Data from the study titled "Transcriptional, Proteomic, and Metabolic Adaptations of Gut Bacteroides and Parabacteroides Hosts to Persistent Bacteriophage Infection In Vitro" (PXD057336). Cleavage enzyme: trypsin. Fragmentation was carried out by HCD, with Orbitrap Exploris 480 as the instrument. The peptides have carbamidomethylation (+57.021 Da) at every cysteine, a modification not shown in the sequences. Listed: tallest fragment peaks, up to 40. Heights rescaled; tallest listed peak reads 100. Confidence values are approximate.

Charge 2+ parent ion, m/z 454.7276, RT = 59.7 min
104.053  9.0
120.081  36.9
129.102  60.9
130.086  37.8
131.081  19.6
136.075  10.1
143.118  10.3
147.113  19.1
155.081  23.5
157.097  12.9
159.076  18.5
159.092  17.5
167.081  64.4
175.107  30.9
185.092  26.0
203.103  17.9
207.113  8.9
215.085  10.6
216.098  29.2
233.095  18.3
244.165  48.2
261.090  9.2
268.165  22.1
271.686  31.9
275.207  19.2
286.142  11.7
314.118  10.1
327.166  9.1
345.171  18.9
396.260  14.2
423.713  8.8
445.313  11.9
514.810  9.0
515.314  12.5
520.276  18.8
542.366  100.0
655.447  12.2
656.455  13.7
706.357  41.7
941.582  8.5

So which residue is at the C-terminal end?
Lysine, written K.

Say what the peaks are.
  147.113 y1
  244.165 y2
  520.276 y4
  706.357 y5
  203.103 b2
  129.102 y1-H2O
  130.086 y1-NH3
  345.171 y5-NH3++
  185.092 b2-H2O
  175.107 a2
  120.081 imm(F)
  159.092 imm(W)

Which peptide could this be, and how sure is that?
TTWFEPK
Confidence: high, 98%
Other contenders: nothing close